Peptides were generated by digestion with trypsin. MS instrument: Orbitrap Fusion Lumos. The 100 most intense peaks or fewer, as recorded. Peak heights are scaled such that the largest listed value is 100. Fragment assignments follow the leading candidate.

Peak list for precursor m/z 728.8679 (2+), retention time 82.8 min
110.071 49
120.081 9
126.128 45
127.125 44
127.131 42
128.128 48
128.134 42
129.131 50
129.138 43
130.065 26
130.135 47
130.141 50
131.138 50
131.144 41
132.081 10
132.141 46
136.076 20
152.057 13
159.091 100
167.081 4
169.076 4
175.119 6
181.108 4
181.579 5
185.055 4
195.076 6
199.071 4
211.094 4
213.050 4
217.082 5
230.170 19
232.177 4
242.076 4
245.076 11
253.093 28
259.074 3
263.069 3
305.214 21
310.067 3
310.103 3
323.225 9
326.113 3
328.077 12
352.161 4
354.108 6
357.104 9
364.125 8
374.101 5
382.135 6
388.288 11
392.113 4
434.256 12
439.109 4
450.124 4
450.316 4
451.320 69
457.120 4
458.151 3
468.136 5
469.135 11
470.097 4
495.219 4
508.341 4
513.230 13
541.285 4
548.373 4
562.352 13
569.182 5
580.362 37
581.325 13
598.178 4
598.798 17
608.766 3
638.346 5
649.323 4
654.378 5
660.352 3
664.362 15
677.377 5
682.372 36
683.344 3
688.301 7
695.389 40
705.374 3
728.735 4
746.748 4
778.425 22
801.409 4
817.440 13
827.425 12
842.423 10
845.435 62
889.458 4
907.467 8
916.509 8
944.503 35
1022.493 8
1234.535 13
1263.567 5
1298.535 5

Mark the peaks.
513.23 (y4) | 434.26 (b1 +(+304.21)-E) | 581.33 (b2 +F) | 682.37 (b3 +T) | 845.44 (b4 +Y) | 944.50 (b5 +V) | 541.29 (b6(2+) +H) | 598.80 (b7(2+) +D) | 495.22 (y4-H2O) | 664.36 (b3-H2O) | 827.43 (b4-H2O) | 654.38 (a3) | 817.44 (a4) | 916.51 (a5) | 352.16 (VHD internal) | 364.13 (HDE-H2O internal) | 382.14 (HDE internal) | 110.07 (immonium H) | 120.08 (immonium F) | 136.08 (immonium Y) | 305.21 (tag ion) | 126.13 (reporter) | 127.13 (reporter) | 127.13 (reporter) | 128.13 (reporter) | 128.13 (reporter) | 129.13 (reporter) | 129.14 (reporter) | 130.14 (reporter) | 130.14 (reporter) | 131.14 (reporter) | 131.14 (reporter) | 132.14 (reporter)

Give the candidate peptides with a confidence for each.
(+304.21)-EFTYVHDEL - 0.99

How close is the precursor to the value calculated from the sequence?
The error is +0.4 ppm relative to the theoretical m/z of 728.8676.

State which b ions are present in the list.
b1, b2, b3, b4, b5, b6 and b7.

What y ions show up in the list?
y4.